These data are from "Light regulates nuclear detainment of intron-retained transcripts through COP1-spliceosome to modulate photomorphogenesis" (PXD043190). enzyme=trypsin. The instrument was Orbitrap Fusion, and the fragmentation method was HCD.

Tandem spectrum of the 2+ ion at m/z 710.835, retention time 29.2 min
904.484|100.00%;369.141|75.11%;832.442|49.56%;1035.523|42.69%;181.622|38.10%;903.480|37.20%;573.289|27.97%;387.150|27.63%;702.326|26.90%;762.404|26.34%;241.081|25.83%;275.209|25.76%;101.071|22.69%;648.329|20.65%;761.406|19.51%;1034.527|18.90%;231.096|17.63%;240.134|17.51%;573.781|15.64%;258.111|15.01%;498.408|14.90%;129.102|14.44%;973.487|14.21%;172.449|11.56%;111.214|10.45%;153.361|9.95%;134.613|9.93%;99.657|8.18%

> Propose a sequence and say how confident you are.
EEQMAALEDEKK - very high, 99%

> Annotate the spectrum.
101.071 immonium Q, 129.102 y1-18, 231.096 a2, 241.081 b2-18, 258.111 int EQ, 275.209 y2, 369.141 b3-18, 387.150 b3, 573.289 y10-17^2, 648.329 y5, 702.326 p-17^2, 761.406 y6, 832.442 y7, 903.480 y8, 1034.527 y9

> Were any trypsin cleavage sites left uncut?
Number missed: 1, directly after K11.